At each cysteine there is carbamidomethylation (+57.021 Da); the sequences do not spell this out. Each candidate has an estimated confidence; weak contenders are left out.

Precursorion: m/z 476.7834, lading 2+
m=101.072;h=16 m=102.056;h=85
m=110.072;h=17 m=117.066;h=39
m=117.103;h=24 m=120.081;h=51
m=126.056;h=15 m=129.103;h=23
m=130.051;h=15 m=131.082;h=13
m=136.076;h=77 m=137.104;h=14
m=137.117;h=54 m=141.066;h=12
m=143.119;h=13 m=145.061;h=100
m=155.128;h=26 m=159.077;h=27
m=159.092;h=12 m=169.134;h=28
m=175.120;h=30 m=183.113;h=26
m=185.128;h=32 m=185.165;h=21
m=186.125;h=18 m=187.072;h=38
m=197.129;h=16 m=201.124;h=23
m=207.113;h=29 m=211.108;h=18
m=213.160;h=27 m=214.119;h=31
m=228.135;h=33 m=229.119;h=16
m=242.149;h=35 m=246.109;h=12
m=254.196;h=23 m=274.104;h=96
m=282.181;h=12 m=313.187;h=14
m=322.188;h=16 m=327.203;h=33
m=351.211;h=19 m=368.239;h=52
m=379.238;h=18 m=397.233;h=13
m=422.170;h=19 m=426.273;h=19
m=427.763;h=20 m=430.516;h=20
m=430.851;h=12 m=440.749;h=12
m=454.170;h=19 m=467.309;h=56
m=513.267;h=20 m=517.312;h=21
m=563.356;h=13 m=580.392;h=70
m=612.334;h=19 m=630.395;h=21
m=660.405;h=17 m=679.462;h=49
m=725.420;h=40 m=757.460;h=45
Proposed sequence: SGEVLVNVK[Label:13C(6)15N(2)]
Match confidence: secure, 99%
Formula: C35[13C]6H73N9[15N]2O14; Calculated monoisotopic mass: 951.5480 Da; Matched intensity: 40%; Bond coverage: 7 of 8; Protein: Eukaryotic translation initiation factor 3 subunit I (EIF3I, Q13347); Protein positions: 177-185; Residues whose order the peaks leave open: S1-G2
Labelled peaks:
m=101.072;h=16(none) m=102.056;h=85(imm. E)
m=110.072;h=17(none) m=117.066;h=39(a2)
m=117.103;h=24(none) m=120.081;h=51(none)
m=126.056;h=15(none) m=129.103;h=23(none)
m=130.051;h=15(none) m=131.082;h=13(none)
m=136.076;h=77(none) m=137.104;h=14(none)
m=137.117;h=54(y1-H2O) m=141.066;h=12(none)
m=143.119;h=13(none) m=145.061;h=100(b2)
m=155.128;h=26(y1) m=159.077;h=27(none)
m=159.092;h=12(none) m=169.134;h=28(none)
m=175.120;h=30(none) m=183.113;h=26(none)
m=185.128;h=32(none) m=185.165;h=21(none)
m=186.125;h=18(none) m=187.072;h=38(none)
m=197.129;h=16(none) m=201.124;h=23(none)
m=207.113;h=29(none) m=211.108;h=18(none)
m=213.160;h=27(none) m=214.119;h=31(none)
m=228.135;h=33(none) m=229.119;h=16(none)
m=242.149;h=35(none) m=246.109;h=12(a3)
m=254.196;h=23(y2) m=274.104;h=96(b3)
m=282.181;h=12(none) m=313.187;h=14(internal-VNV)
m=322.188;h=16(none) m=327.203;h=33(internal-LVN)
m=351.211;h=19(y3-NH3) m=368.239;h=52(y3)
m=379.238;h=18(none) m=397.233;h=13(none)
m=422.170;h=19(none) m=426.273;h=19(internal-VLVN)
m=427.763;h=20(none) m=430.516;h=20(none)
m=430.851;h=12(none) m=440.749;h=12(none)
m=454.170;h=19(none) m=467.309;h=56(y4)
m=513.267;h=20(none) m=517.312;h=21(none)
m=563.356;h=13(none) m=580.392;h=70(y5)
m=612.334;h=19(none) m=630.395;h=21(none)
m=660.405;h=17(none) m=679.462;h=49(y6)
m=725.420;h=40(none) m=757.460;h=45(none)

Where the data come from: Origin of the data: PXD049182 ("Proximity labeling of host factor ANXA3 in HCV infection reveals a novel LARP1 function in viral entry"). Recorded for this sample: organism: Homo sapiens; hepatitis C virus; strain: Huh7.5; material: cell lysate streptavidin pull-down; extract: biotinylated proteins, streptavidin enrichment, in-gel trypsin digest. enzyme=trypsin. Spectra were acquired by HCD fragmentation; the instrument was Q Exactive.